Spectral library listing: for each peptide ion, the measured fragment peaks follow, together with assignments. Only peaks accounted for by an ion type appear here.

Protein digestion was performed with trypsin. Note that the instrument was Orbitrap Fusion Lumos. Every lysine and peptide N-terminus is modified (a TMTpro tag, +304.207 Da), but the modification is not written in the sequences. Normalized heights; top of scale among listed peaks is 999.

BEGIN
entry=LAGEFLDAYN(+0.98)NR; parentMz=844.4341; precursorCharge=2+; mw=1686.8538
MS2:
MZ: 272.134; ab: 173; ann: y2-NH3
MZ: 289.161; ab: 896; ann: y2
MZ: 305.214; ab: 112; ann: cleaved tag
MZ: 387.160; ab: 56; ann: y3-NH3
MZ: 390.302; ab: 121; ann: a1
MZ: 418.298; ab: 395; ann: b1
MZ: 489.333; ab: 179; ann: b2
MZ: 621.262; ab: 61; ann: y5-NH3
MZ: 638.288; ab: 999; ann: y5
MZ: 675.398; ab: 306; ann: b4
MZ: 753.308; ab: 67; ann: y6
MZ: 822.471; ab: 215; ann: b5
MZ: 835.916; ab: 89; ann: precursor-NH3(2+)
MZ: 935.541; ab: 50; ann: b6
MZ: 1013.463; ab: 139; ann: y8
MZ: 1050.578; ab: 320; ann: b7
MZ: 1121.616; ab: 70; ann: b8
MZ: 1142.492; ab: 67; ann: y9
MZ: 1199.528; ab: 160; ann: y10
MZ: 1270.568; ab: 298; ann: y11
MZ: 1399.699; ab: 191; ann: b10
END
Estimated probability: 0.99

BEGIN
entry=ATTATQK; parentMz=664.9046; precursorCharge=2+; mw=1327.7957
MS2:
MZ: 305.214; ab: 550; ann: cleaved tag
MZ: 348.257; ab: 285; ann: a1
MZ: 376.252; ab: 999; ann: b1
MZ: 449.301; ab: 67; ann: a2
MZ: 451.320; ab: 832; ann: y1
MZ: 477.299; ab: 565; ann: b2
MZ: 550.352; ab: 89; ann: a3
MZ: 560.335; ab: 107; ann: b3-H2O
MZ: 562.353; ab: 86; ann: y2-NH3
MZ: 578.346; ab: 534; ann: b3
MZ: 579.378; ab: 522; ann: y2
MZ: 621.390; ab: 156; ann: a4
MZ: 631.372; ab: 217; ann: b4-H2O
MZ: 649.384; ab: 775; ann: b4
MZ: 655.903; ab: 360; ann: precursor-H2O(2+)
MZ: 656.396; ab: 136; ann: precursor-NH3(2+)
MZ: 680.425; ab: 846; ann: y3
MZ: 722.436; ab: 100; ann: a5
MZ: 732.418; ab: 94; ann: b5-H2O
MZ: 750.431; ab: 628; ann: b5
MZ: 751.464; ab: 512; ann: y4
MZ: 852.515; ab: 486; ann: y5
MZ: 860.481; ab: 221; ann: b6-H2O
MZ: 878.493; ab: 414; ann: b6
MZ: 953.559; ab: 632; ann: y6
END
Estimated probability: 0.99

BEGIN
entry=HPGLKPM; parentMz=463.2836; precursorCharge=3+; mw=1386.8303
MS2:
MZ: 221.640; ab: 97; ann: b1(2+)
MZ: 247.111; ab: 507; ann: y2
MZ: 270.166; ab: 58; ann: b2(2+)
MZ: 298.677; ab: 590; ann: b3(2+)
MZ: 305.214; ab: 482; ann: cleaved tag
MZ: 355.220; ab: 69; ann: b4(2+)
MZ: 414.278; ab: 361; ann: a1
MZ: 442.273; ab: 999; ann: b1
MZ: 571.370; ab: 145; ann: b5(2+)
MZ: 596.349; ab: 58; ann: b3
MZ: 603.413; ab: 97; ann: internal GLK
MZ: 679.414; ab: 92; ann: y3
MZ: 700.469; ab: 234; ann: internal PGLK
MZ: 709.431; ab: 74; ann: b4
MZ: 946.562; ab: 31; ann: y6
END
Estimated probability: 0.85